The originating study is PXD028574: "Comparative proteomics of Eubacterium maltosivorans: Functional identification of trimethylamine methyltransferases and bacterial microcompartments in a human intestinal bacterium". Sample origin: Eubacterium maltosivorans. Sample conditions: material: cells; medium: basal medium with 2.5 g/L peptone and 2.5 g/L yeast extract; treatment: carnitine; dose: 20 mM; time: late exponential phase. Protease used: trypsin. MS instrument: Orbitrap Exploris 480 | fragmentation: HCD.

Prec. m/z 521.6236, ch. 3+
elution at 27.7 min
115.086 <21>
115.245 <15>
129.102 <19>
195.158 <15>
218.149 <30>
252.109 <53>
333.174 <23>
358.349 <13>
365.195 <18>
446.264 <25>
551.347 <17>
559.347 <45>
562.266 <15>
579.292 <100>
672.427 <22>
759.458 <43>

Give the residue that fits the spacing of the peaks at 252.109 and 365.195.
The spacing of 113.086 matches leucine or isoleucine (L/I), whose residue mass is 113.084.

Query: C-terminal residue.
Lysine, written K.

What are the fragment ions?
y2 +AK = 218.149, y3 +D = 333.174, y4 +I = 446.264, y5 +I = 559.347, y6 +I = 672.427, y7 +S = 759.458, b2 +NH = 252.109, b3 +L = 365.195, b5 +VD = 579.292, y1-H2O = 129.102, b5-NH3 = 562.266

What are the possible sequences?
1. NHLVDPQSIIIDAK (0.99)

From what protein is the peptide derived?
N-acetyl-gamma-glutamyl-phosphate reductase (argC, A0A4P9C4X8), residues 165 to 178.

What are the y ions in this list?
y2, y3, y4, y5, y6 and y7.